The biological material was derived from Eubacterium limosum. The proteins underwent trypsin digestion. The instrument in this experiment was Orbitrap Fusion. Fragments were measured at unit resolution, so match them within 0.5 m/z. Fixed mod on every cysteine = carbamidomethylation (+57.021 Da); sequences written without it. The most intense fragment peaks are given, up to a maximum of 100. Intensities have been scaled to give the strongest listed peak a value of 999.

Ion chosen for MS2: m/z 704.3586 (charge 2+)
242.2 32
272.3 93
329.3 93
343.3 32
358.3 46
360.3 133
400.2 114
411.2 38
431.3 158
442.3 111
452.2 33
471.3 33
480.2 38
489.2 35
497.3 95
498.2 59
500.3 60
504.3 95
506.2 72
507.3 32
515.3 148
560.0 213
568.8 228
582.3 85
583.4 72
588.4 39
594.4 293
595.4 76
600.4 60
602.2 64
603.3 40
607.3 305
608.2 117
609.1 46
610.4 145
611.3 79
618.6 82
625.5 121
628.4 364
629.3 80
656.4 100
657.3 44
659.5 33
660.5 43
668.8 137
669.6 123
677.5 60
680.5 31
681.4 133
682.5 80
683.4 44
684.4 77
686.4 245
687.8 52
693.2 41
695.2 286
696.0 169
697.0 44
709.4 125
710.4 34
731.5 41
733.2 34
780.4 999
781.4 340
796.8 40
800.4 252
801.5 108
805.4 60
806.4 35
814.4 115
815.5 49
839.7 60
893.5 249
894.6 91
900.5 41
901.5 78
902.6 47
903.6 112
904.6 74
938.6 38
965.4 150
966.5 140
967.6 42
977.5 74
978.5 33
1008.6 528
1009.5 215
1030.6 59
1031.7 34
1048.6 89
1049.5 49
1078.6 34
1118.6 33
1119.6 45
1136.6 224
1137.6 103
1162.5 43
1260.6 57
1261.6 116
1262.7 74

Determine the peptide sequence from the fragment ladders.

Precursor m/z 704.3586 at 2+ works out to 1406.703 Da neutral mass.

y ions: C-terminus first, starting mass water plus a proton (19.018):
y? 360.3: +341.3 = an unread stretch
y? 431.3: +71.0 = A
y? 594.4: +163.1 = Y
y? 709.4: +115.0 = D
y? 780.4: +71.0 = A
y? 893.5: +113.1 = L/I
y? 1008.6: +115.1 = D
y? 1136.6: +128.0 = K/Q
Gap between the last y ion and the whole peptide (MH+): 271.1 = a gap that could be D + R

For the b series, read from the N-terminus and start from a proton (1.007):
b? 272.3: +271.3 = a gap that could be D + R
b? 400.2: +127.9 = K/Q
b? 515.3: +115.1 = D
b? 628.4: +113.1 = L/I
b? 814.4: +186.0 = a gap that could be W, or A + D, or E + G, or S + V
b? 977.5: +163.1 = Y
b? 1048.6: +71.1 = A
b? 1162.5: +113.9 = N
b? 1261.6: +99.1 = V
Going from the last b ion to the whole peptide (MH+ minus water): 128.1 = K/Q

What the steps support is [271.3 Da](K/Q)DLADYANV(K/Q); they leave the rest open. Mass does not tell L from I, so L stands for either.

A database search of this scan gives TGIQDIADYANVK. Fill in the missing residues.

The gap of 271.3 is TGI, calculated 271.153.
Peptide mass: 1406.704 Da (calculated).

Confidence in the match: 0.99
Peak labels: 272.3 (b3); 343.3 (y3-NH3); 360.3 (y3); 400.2 (b4); 431.3 (y4); 497.3 (b5-H2O); 515.3 (b5); 560.0 (y10-H2O 2+); 568.8 (y10 2+); 594.4 (y5); 595.4 (y5 iso1); 610.4 (b6-H2O); 625.5 (y11 2+); 628.4 (b6); 629.3 (b6 iso1); 681.4 (b7-H2O); 709.4 (y6); 710.4 (y6 iso1); 780.4 (y7); 781.4 (y7 iso1); 814.4 (b8); 815.5 (b8 iso1); 893.5 (y8); 894.6 (y8 iso1); 977.5 (b9); 978.5 (b9 iso1); 1008.6 (y9); 1009.5 (y9 iso1); 1030.6 (b10-H2O); 1031.7 (b10-H2O iso1); 1048.6 (b10); 1049.5 (b10 iso1); 1118.6 (y10-H2O); 1119.6 (y10-NH3); 1136.6 (y10); 1137.6 (y10 iso1); 1162.5 (b11); 1261.6 (b12); 1262.7 (b12 iso1)